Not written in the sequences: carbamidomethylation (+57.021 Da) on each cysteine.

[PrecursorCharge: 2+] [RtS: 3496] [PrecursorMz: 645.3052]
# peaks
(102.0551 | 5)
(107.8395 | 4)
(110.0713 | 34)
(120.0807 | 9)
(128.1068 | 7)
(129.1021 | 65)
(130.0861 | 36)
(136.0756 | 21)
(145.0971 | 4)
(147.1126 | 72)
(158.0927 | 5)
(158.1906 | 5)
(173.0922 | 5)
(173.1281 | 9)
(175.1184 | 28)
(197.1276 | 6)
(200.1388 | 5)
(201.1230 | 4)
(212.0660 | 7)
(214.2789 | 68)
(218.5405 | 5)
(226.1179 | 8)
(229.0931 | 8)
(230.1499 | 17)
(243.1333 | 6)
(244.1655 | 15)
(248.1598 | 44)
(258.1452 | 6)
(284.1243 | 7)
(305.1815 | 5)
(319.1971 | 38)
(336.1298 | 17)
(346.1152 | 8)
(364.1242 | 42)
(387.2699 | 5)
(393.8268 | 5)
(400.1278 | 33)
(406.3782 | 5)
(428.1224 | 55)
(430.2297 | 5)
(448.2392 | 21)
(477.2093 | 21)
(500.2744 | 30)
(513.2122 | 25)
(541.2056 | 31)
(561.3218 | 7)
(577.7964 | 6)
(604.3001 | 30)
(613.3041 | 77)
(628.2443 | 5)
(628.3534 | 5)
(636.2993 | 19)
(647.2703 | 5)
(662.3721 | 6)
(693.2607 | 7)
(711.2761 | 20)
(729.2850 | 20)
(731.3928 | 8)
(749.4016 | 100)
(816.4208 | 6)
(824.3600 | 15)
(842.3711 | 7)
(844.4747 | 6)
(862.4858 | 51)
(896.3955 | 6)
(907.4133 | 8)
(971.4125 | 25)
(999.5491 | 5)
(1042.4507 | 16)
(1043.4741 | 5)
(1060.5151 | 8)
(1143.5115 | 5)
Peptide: [+42.0106]-M[+15.9949]DHVSTIEATK
Match probability: 0.98
Modified residues: acetylation on the N-terminus and oxidation on M1
Calculated monoisotopic mass: 1288.5969 Da
Precursor mass error: -0.8 ppm
Bonds covered: 7 of 10
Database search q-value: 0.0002
Fragment ions: 749.4016 (y7); 613.3041 (prec-CH4SO(2+)); 147.1126 (y1); 129.1021 (y1-H2O); 248.1598 (y2); 319.1971 (y3); 130.0861 (y1-NH3); 110.0713 (Imm-H); 541.2056 (b4); 971.4125 (b8); 513.2122 (a4); 448.2392 (y4); 477.2093 (b8-H2O(2+)); 729.2850 (b6); 711.2761 (b6-H2O); 636.2993 (prec-H2O(2+)); 230.1499 (y2-H2O); 1042.4507 (b9); 824.3600 (b7-H2O); 907.4133 (b8-CH4SO); 731.3928 (y7-H2O); 561.3218 (y5); 842.3711 (b7); 243.1333 (int(IE)); 662.3721 (y6); 102.0551 (Imm-E); 430.2297 (y4-H2O); 173.0922 (int(AT)); 628.2443 (b5); 145.0971 (int(AT-CO))

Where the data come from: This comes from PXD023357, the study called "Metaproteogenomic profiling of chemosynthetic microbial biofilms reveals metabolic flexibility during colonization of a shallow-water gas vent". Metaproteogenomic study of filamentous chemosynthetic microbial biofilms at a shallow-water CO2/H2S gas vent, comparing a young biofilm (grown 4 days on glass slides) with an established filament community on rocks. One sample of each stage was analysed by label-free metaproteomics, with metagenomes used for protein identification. enzyme=trypsin.